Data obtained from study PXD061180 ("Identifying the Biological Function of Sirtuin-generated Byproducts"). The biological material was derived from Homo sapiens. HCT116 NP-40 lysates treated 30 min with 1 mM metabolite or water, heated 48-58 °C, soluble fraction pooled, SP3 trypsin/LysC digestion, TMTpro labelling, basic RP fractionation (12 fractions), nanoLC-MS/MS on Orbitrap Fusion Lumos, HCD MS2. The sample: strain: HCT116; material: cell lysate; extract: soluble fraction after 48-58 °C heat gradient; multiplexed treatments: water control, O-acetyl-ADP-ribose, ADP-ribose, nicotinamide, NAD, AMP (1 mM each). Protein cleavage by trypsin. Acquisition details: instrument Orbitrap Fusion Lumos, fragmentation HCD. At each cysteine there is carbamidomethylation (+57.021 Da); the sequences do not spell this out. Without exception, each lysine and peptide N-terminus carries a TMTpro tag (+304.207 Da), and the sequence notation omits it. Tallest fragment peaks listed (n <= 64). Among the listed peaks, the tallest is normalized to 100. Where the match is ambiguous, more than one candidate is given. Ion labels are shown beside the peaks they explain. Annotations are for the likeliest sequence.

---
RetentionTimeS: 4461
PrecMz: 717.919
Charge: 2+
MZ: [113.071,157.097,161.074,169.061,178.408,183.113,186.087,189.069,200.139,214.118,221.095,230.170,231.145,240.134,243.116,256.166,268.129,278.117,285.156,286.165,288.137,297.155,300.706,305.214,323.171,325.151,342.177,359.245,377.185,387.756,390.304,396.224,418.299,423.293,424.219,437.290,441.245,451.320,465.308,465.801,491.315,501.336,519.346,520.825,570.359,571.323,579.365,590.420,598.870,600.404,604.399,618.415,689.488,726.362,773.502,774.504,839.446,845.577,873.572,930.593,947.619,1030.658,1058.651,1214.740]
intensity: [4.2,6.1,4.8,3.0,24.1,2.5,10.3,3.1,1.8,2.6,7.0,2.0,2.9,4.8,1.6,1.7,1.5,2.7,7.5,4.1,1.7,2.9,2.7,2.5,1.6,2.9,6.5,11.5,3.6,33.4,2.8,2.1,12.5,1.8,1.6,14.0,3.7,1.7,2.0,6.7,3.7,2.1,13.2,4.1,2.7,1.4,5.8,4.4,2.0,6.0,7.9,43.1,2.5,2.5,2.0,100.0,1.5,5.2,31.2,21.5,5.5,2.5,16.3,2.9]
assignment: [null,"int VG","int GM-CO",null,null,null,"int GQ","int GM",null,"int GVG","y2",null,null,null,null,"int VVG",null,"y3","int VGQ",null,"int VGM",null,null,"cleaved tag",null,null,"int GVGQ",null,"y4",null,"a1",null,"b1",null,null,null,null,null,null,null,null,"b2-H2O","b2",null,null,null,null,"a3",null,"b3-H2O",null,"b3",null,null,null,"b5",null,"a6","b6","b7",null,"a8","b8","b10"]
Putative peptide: ITVVGVGQVGMA
Match probability: 0.99
Formula: C57[13C]7H112N14[15N]2O18S | Calculated monoisotopic mass: 1433.8237 Da | Intensity explained: 64% | Bonds covered: 9 of 11 | Protein match: L-lactate dehydrogenase B chain (LDHB, P07195) | Peptide ends: one end was not made by the enzyme | Order not fixed by the main ion series: V4-G5, M11-A12